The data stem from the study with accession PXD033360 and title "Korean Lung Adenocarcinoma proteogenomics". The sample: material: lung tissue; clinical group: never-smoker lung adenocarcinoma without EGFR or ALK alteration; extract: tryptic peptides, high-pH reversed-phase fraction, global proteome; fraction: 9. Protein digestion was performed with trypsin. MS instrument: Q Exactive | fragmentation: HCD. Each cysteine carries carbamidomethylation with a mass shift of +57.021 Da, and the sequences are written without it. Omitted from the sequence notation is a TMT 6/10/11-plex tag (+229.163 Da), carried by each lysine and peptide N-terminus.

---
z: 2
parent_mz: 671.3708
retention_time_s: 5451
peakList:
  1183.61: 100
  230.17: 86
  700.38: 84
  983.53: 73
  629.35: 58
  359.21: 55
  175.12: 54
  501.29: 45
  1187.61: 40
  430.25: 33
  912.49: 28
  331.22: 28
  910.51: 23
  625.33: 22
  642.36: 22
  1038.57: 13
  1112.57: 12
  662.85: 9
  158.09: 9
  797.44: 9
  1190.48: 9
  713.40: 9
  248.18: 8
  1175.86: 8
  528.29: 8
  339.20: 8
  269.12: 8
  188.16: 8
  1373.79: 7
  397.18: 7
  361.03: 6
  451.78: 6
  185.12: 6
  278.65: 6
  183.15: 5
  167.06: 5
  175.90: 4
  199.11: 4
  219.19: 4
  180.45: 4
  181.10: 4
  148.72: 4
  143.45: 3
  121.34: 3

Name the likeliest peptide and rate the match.
EAAQAPIQER, probability 99%

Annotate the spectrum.
175.12: y1; 642.36: y5; 713.40: y6; 912.49: y8; 983.53: y9; 359.21: b1; 430.25: b2; 501.29: b3; 629.35: b4; 700.38: b5; 797.44: b6; 910.51: b7; 1038.57: b8; 158.09: y1-NH3; 625.33: y5-NH3; 331.22: a1; 662.85: prec-NH3++; 339.20: PIQ internal; 230.17: whole tag

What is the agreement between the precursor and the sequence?
Against the calculated m/z of 671.3698, the error is +1.4 ppm.

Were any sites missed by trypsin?
Zero.

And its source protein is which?
Ladinin-1 (LAD1, O00515), residues 103 to 112.